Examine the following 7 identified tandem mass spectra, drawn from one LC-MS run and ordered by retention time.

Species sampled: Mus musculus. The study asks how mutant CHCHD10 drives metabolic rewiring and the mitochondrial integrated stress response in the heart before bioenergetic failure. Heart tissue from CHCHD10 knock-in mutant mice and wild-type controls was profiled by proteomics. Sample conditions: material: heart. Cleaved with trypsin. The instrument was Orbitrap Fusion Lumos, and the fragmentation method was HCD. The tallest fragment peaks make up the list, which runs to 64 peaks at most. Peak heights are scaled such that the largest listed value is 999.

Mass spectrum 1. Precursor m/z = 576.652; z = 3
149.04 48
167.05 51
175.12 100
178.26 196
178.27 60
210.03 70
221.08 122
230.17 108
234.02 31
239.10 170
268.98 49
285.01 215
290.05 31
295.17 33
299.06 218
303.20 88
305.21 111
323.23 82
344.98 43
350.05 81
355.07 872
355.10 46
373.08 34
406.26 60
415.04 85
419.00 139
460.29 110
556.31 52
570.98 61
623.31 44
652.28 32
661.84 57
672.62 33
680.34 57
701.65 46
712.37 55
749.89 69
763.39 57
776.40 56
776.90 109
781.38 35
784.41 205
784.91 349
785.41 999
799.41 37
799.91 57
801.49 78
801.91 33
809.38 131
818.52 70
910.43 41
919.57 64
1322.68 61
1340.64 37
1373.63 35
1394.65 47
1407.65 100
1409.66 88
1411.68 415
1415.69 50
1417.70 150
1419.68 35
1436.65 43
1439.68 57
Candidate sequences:
  [TMTpro]-TGC[Carbamidomethyl]GETPK[TMTpro]NR | 0.90
Peak identities:
149.04 48 ?
167.05 51 ?
175.12 100 y1
178.26 196 ?
178.27 60 ?
210.03 70 ?
221.08 122 ?
230.17 108 ?
234.02 31 ?
239.10 170 ?
268.98 49 ?
285.01 215 ?
290.05 31 ?
295.17 33 ?
299.06 218 ?
303.20 88 ?
305.21 111 whole tag
323.23 82 ?
344.98 43 ?
350.05 81 ?
355.07 872 ?
355.10 46 ?
373.08 34 ?
406.26 60 b1
415.04 85 ?
419.00 139 ?
460.29 110 y5^2
556.31 52 ?
570.98 61 prec-NH3^3
623.31 44 b3
652.28 32 ?
661.84 57 y9^2
672.62 33 ?
680.34 57 b4
701.65 46 ?
712.37 55 ?
749.89 69 ?
763.39 57 ?
776.40 56 ?
776.90 109 ?
781.38 35 a5
784.41 205 ?
784.91 349 ?
785.41 999 ?
799.41 37 ?
799.91 57 ?
801.49 78 y4-NH3
801.91 33 ?
809.38 131 b5
818.52 70 y4
910.43 41 b6
919.57 64 y5
1322.68 61 y9
1340.64 37 ?
1373.63 35 ?
1394.65 47 ?
1407.65 100 ?
1409.66 88 ?
1411.68 415 ?
1415.69 50 ?
1417.70 150 ?
1419.68 35 ?
1436.65 43 ?
1439.68 57 ?

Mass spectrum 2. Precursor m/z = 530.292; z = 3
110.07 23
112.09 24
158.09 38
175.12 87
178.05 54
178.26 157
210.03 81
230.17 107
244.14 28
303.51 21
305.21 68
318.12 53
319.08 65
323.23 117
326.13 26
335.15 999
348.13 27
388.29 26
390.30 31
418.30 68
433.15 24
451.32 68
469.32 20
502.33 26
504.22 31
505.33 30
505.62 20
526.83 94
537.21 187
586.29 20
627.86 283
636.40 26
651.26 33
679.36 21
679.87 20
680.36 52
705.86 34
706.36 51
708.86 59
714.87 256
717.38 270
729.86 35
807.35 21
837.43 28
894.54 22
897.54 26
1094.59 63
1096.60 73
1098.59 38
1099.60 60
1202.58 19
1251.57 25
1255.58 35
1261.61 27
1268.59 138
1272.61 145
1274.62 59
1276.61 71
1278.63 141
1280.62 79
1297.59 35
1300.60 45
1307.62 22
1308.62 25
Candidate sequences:
  [TMTpro]-ISK[TMTpro]DSDC[Carbamidomethyl]R | 0.99
Peak identities:
110.07 23 ?
112.09 24 imm. R-NH3
158.09 38 y1-NH3
175.12 87 y1
178.05 54 ?
178.26 157 ?
210.03 81 ?
230.17 107 ?
244.14 28 ?
303.51 21 ?
305.21 68 whole tag
318.12 53 y2-NH3
319.08 65 ?
323.23 117 ?
326.13 26 ?
335.15 999 y2
348.13 27 ?
388.29 26 ?
390.30 31 a1
418.30 68 b1
433.15 24 y3-NH3
451.32 68 ?
469.32 20 b3^2
502.33 26 ?
504.22 31 ?
505.33 30 b2
505.62 20 ?
526.83 94 b4^2
537.21 187 y4
586.29 20 y7^2
627.86 283 b6^2
636.40 26 ?
651.26 33 ?
679.36 21 ?
679.87 20 ?
680.36 52 ?
705.86 34 ?
706.36 51 ?
708.86 59 ?
714.87 256 ?
717.38 270 ?
729.86 35 ?
807.35 21 ?
837.43 28 ?
894.54 22 ?
897.54 26 ?
1094.59 63 ?
1096.60 73 ?
1098.59 38 ?
1099.60 60 ?
1202.58 19 ?
1251.57 25 ?
1255.58 35 ?
1261.61 27 ?
1268.59 138 ?
1272.61 145 ?
1274.62 59 ?
1276.61 71 ?
1278.63 141 ?
1280.62 79 ?
1297.59 35 ?
1300.60 45 ?
1307.62 22 ?
1308.62 25 ?

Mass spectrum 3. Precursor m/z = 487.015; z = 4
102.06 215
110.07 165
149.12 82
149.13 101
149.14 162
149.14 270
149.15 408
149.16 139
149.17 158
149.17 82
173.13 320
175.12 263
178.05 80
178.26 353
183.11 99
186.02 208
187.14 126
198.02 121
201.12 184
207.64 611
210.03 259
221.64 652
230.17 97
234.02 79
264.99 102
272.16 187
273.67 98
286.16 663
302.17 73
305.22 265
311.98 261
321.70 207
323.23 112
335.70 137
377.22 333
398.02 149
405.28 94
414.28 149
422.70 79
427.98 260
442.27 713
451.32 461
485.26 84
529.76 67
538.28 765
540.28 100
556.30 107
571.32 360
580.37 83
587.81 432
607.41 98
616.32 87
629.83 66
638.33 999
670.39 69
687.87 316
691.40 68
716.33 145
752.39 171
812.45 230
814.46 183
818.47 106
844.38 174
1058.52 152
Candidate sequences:
  [TMTpro]-HEVTVTLQC[Carbamidomethyl]AGNRR | 0.90
Peak identities:
102.06 215 imm. E
110.07 165 imm. H
149.12 82 ?
149.13 101 ?
149.14 162 ?
149.14 270 ?
149.15 408 ?
149.16 139 ?
149.17 158 ?
149.17 82 ?
173.13 320 int. VT-CO
175.12 263 y1
178.05 80 ?
178.26 353 ?
183.11 99 int. VT-H2O
186.02 208 ?
187.14 126 ?
198.02 121 ?
201.12 184 int. VT
207.64 611 ?
210.03 259 ?
221.64 652 b1^2
230.17 97 ?
234.02 79 ?
264.99 102 ?
272.16 187 ?
273.67 98 ?
286.16 663 b2^2
302.17 73 int. TVT
305.22 265 whole tag
311.98 261 ?
321.70 207 ?
323.23 112 ?
335.70 137 b3^2
377.22 333 b4-H2O^2
398.02 149 ?
405.28 94 ?
414.28 149 a1
422.70 79 y7-NH3^2
427.98 260 ?
442.27 713 b1
451.32 461 ?
485.26 84 y4-NH3
529.76 67 y9-NH3^2
538.28 765 y9^2
540.28 100 ?
556.30 107 y5-NH3
571.32 360 b2
580.37 83 ?
587.81 432 y10^2
607.41 98 ?
616.32 87 ?
629.83 66 y11-NH3^2
638.33 999 y11^2
670.39 69 b3
687.87 316 y12^2
691.40 68 ?
716.33 145 y6-NH3
752.39 171 y13^2
812.45 230 ?
814.46 183 ?
818.47 106 ?
844.38 174 y7-NH3
1058.52 152 y9-NH3

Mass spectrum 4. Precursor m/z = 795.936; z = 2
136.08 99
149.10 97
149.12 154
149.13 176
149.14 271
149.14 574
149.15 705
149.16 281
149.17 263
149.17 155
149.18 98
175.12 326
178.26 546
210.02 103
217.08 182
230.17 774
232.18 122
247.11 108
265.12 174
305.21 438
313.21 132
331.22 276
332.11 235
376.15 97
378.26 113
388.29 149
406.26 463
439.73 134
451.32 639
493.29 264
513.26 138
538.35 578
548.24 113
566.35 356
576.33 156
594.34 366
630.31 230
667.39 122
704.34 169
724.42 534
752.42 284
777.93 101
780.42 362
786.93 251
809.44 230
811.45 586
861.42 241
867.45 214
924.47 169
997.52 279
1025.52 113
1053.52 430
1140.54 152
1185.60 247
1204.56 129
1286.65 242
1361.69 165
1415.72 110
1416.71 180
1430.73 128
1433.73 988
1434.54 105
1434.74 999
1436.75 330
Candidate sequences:
  [TMTpro]-TSTWSGESK[TMTpro] | 0.99
Peak identities:
136.08 99 ?
149.10 97 ?
149.12 154 ?
149.13 176 ?
149.14 271 ?
149.14 574 ?
149.15 705 ?
149.16 281 ?
149.17 263 ?
149.17 155 ?
149.18 98 ?
175.12 326 ?
178.26 546 ?
210.02 103 ?
217.08 182 ?
230.17 774 ?
232.18 122 ?
247.11 108 ?
265.12 174 ?
305.21 438 whole tag
313.21 132 ?
331.22 276 ?
332.11 235 ?
376.15 97 ?
378.26 113 a1
388.29 149 ?
406.26 463 b1
439.73 134 ?
451.32 639 y1
493.29 264 b2
513.26 138 ?
538.35 578 y2
548.24 113 ?
566.35 356 a3
576.33 156 b3-H2O
594.34 366 b3
630.31 230 ?
667.39 122 y3
704.34 169 ?
724.42 534 y4
752.42 284 a4
777.93 101 ?
780.42 362 b4
786.93 251 prec-H2O^2
809.44 230 ?
811.45 586 y5
861.42 241 ?
867.45 214 b5
924.47 169 b6
997.52 279 y6
1025.52 113 a7
1053.52 430 b7
1140.54 152 b8
1185.60 247 y8
1204.56 129 ?
1286.65 242 ?
1361.69 165 ?
1415.72 110 ?
1416.71 180 ?
1430.73 128 ?
1433.73 988 ?
1434.54 105 ?
1434.74 999 ?
1436.75 330 ?

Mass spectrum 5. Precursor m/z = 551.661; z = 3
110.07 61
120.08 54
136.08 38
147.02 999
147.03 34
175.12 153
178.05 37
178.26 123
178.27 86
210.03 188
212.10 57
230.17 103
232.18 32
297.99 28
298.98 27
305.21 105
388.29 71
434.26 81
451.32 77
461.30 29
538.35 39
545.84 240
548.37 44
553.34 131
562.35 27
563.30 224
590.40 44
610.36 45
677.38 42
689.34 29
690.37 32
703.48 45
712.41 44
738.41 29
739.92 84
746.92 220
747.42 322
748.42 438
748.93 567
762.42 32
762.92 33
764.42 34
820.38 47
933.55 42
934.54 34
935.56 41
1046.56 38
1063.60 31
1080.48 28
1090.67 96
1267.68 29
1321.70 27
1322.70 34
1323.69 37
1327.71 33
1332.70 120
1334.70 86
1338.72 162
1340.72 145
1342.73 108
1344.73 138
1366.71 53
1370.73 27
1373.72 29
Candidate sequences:
  [TMTpro]-EEPC[Carbamidomethyl]LLK[TMTpro]R | 0.98
Peak identities:
110.07 61 ?
120.08 54 ?
136.08 38 ?
147.02 999 ?
147.03 34 ?
175.12 153 y1
178.05 37 ?
178.26 123 ?
178.27 86 ?
210.03 188 ?
212.10 57 ?
230.17 103 ?
232.18 32 ?
297.99 28 ?
298.98 27 ?
305.21 105 whole tag
388.29 71 ?
434.26 81 b1
451.32 77 ?
461.30 29 ?
538.35 39 ?
545.84 240 y6^2
548.37 44 ?
553.34 131 ?
562.35 27 ?
563.30 224 b2
590.40 44 y2-NH3
610.36 45 y7^2
677.38 42 ?
689.34 29 ?
690.37 32 ?
703.48 45 y3-NH3
712.41 44 ?
738.41 29 ?
739.92 84 ?
746.92 220 ?
747.42 322 ?
748.42 438 ?
748.93 567 ?
762.42 32 ?
762.92 33 ?
764.42 34 ?
820.38 47 b4
933.55 42 ?
934.54 34 ?
935.56 41 ?
1046.56 38 b6
1063.60 31 ?
1080.48 28 ?
1090.67 96 y6
1267.68 29 ?
1321.70 27 ?
1322.70 34 ?
1323.69 37 ?
1327.71 33 ?
1332.70 120 ?
1334.70 86 ?
1338.72 162 ?
1340.72 145 ?
1342.73 108 ?
1344.73 138 ?
1366.71 53 ?
1370.73 27 ?
1373.72 29 ?

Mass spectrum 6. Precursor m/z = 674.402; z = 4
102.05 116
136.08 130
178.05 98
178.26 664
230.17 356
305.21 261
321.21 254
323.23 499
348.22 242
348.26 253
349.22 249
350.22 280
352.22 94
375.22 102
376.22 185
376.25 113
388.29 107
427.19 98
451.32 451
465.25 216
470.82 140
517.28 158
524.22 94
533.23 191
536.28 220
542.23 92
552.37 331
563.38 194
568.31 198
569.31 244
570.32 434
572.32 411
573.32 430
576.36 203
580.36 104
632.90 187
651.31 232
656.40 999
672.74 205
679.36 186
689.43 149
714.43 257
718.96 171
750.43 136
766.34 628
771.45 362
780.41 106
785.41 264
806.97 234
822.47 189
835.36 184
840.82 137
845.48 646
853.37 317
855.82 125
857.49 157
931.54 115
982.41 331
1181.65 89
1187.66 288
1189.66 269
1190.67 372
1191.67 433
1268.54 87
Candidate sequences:
  [TMTpro]-ASSETPRPQPVDK[TMTpro]LEK[TMTpro] | 0.90
Peak identities:
102.05 116 imm. E
136.08 130 ?
178.05 98 ?
178.26 664 ?
230.17 356 ?
305.21 261 whole tag
321.21 254 ?
323.23 499 ?
348.22 242 ?
348.26 253 a1
349.22 249 ?
350.22 280 ?
352.22 94 ?
375.22 102 ?
376.22 185 ?
376.25 113 b1
388.29 107 ?
427.19 98 ?
451.32 451 y1
465.25 216 ?
470.82 140 ?
517.28 158 b7^2
524.22 94 ?
533.23 191 ?
536.28 220 ?
542.23 92 ?
552.37 331 ?
563.38 194 y4^2
568.31 198 ?
569.31 244 ?
570.32 434 ?
572.32 411 ?
573.32 430 ?
576.36 203 ?
580.36 104 y2
632.90 187 ?
651.31 232 ?
656.40 999 ?
672.74 205 y12^3
679.36 186 b4
689.43 149 ?
714.43 257 ?
718.96 171 y7^2
750.43 136 ?
766.34 628 ?
771.45 362 ?
780.41 106 b5
785.41 264 b12^2
806.97 234 ?
822.47 189 ?
835.36 184 ?
840.82 137 ?
845.48 646 ?
853.37 317 ?
855.82 125 ?
857.49 157 ?
931.54 115 ?
982.41 331 ?
1181.65 89 ?
1187.66 288 ?
1189.66 269 ?
1190.67 372 ?
1191.67 433 ?
1268.54 87 ?

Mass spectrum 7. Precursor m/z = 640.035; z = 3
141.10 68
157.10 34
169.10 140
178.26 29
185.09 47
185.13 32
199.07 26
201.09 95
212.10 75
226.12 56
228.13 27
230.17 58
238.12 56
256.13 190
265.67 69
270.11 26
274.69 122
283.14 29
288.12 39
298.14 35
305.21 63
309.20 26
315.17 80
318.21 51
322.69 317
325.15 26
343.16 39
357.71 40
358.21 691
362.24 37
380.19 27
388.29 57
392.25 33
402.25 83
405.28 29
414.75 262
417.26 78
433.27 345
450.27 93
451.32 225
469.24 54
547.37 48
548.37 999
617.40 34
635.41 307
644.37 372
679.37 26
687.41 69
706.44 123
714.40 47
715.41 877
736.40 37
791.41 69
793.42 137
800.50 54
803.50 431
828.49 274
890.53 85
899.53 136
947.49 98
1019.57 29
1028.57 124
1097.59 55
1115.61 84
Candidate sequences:
  [TMTpro]-GAPNALAESPASPK[TMTpro] | 0.99
Peak identities:
141.10 68 int. AP-CO
157.10 34 int. SP-CO
169.10 140 int. AP
178.26 29 ?
185.09 47 int. SP
185.13 32 int. AL
199.07 26 ?
201.09 95 int. AE
212.10 75 int. PN
226.12 56 ?
228.13 27 ?
230.17 58 ?
238.12 56 int. SPA-H2O
256.13 190 int. SPA
265.67 69 ?
270.11 26 int. AES-H2O
274.69 122 y2^2
283.14 29 int. APN
288.12 39 int. AES
298.14 35 ?
305.21 63 whole tag
309.20 26 y3-H2O^2
315.17 80 ?
318.21 51 y3^2
322.69 317 ?
325.15 26 ?
343.16 39 int. SPAS
357.71 40 ?
358.21 691 ?
362.24 37 b1
380.19 27 ?
388.29 57 ?
392.25 33 ?
402.25 83 y5^2
405.28 29 a2
414.75 262 ?
417.26 78 ?
433.27 345 b2
450.27 93 ?
451.32 225 y1
469.24 54 ?
547.37 48 ?
548.37 999 y2
617.40 34 y3-H2O
635.41 307 y3
644.37 372 b4
679.37 26 ?
687.41 69 a5
706.44 123 y4
714.40 47 ?
715.41 877 b5
736.40 37 ?
791.41 69 ?
793.42 137 ?
800.50 54 a6
803.50 431 y5
828.49 274 b6
890.53 85 y6
899.53 136 b7
947.49 98 ?
1019.57 29 y7
1028.57 124 b8
1097.59 55 b9-H2O
1115.61 84 b9